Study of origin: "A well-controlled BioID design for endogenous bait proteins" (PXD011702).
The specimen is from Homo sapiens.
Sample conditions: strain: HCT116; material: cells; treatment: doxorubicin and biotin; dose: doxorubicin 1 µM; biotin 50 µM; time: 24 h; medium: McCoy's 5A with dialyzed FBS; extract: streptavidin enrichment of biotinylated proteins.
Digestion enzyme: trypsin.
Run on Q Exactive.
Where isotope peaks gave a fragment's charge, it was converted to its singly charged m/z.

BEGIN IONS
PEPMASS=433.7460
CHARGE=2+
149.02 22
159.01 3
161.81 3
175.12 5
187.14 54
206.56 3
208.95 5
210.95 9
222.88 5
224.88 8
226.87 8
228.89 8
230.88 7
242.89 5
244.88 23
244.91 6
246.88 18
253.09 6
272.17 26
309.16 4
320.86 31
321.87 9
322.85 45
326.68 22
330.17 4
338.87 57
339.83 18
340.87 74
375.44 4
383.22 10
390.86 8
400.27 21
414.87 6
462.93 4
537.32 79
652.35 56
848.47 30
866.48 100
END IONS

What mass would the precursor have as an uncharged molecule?
Take the m/z, subtract 1.00728, multiply what remains by 2, and you get 865.477 Da.

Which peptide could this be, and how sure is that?
TLDHKPR (prob. 99%)

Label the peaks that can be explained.
ion	m/z
y1	175.12
a2	187.14
y2	272.17
y5 2+	326.68
b3	330.17
y6 2+	383.22
y3	400.27
y4	537.32
y5	652.35
p	866.48

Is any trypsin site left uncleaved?
Zero.

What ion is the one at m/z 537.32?
m/z 537.32 is labelled y4, which refers to the last 4 residues (HKPR), charge 1+.